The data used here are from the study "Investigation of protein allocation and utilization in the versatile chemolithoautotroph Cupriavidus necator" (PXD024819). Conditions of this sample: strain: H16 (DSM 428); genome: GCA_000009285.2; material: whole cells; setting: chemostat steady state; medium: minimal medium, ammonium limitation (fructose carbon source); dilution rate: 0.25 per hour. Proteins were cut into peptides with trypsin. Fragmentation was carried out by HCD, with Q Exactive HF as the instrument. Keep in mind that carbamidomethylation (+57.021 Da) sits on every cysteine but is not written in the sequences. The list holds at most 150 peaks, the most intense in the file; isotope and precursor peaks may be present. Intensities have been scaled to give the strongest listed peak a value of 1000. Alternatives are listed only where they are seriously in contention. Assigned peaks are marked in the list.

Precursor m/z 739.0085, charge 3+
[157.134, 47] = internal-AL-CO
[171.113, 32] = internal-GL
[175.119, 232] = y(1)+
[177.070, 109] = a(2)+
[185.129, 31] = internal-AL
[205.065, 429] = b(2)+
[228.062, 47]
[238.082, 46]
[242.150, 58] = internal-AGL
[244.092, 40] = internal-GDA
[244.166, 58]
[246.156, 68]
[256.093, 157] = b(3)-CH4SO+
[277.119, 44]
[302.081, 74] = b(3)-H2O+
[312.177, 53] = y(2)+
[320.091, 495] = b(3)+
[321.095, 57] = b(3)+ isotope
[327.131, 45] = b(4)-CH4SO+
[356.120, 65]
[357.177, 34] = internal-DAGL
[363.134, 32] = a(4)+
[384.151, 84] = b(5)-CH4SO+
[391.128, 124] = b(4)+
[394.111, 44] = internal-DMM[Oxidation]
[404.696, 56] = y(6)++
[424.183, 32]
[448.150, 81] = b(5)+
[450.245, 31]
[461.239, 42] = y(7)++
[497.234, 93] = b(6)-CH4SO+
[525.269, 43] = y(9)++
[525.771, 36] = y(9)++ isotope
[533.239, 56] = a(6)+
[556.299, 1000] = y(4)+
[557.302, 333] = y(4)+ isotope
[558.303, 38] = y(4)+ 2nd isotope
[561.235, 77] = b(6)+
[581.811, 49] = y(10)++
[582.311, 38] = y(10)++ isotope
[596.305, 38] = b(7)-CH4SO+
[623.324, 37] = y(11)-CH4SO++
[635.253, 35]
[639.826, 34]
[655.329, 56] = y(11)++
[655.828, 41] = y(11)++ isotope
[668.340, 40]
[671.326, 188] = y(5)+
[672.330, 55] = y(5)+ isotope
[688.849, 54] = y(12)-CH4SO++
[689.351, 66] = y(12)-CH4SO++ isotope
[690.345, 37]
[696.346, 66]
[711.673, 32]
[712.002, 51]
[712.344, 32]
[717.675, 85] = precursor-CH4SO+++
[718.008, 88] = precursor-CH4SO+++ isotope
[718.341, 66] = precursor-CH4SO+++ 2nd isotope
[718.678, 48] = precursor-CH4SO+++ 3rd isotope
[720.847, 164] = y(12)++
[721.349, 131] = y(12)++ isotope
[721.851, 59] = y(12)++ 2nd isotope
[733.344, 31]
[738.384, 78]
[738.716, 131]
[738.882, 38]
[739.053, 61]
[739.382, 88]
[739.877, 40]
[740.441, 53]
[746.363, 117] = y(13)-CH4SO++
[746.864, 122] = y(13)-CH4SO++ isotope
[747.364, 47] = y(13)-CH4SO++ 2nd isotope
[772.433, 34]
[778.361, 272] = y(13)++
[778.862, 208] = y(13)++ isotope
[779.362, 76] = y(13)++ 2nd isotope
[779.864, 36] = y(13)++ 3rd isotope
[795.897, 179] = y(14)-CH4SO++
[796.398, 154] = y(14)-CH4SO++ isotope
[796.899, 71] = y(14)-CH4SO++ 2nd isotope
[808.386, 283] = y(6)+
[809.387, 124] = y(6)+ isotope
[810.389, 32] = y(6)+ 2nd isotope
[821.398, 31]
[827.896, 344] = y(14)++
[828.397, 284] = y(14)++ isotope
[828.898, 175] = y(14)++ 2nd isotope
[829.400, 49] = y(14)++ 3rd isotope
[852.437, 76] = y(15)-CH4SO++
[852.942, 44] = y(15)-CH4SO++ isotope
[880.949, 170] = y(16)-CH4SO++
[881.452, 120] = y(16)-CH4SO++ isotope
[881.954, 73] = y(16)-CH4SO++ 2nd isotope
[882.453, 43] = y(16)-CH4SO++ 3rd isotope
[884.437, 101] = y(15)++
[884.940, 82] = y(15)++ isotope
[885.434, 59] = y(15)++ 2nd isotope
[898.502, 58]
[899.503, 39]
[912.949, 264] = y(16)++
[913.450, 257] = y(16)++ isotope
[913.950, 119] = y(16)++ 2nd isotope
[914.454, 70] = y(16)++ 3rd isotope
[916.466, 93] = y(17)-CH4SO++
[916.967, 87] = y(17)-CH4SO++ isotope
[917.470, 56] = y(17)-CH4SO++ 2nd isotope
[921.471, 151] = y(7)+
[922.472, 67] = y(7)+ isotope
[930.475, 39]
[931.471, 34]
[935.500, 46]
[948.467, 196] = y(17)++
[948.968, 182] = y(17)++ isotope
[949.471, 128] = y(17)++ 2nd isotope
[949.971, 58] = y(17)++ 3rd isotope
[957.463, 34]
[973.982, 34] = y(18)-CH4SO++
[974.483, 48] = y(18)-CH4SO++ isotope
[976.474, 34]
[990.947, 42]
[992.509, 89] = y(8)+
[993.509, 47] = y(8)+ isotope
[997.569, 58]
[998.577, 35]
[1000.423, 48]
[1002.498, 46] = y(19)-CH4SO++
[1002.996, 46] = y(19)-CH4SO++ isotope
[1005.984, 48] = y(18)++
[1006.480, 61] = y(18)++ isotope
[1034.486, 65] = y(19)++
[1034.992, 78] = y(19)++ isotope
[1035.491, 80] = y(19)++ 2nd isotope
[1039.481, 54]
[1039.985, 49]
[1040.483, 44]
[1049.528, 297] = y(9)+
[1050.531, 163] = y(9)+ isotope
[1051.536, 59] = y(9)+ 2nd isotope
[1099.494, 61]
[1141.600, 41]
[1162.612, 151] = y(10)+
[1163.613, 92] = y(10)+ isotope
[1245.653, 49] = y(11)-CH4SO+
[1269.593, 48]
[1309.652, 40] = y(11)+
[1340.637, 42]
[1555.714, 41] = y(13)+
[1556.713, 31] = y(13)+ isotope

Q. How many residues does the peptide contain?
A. The peptide is 20 residues long.

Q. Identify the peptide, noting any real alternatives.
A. M[Oxidation]GDAGLVDMM[Oxidation]LGALHDPFHR, firm

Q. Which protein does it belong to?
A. Beta-ketothiolase BktB (bktB, Q0KBP1), residues 136 to 155.

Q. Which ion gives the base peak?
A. The peak at m/z 556.299 is the ion y(4)+, which here means the last 4 residues (PFHR), charge 1+.

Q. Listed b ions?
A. b2, b3, b4, b5 and b6.

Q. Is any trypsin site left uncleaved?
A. None present.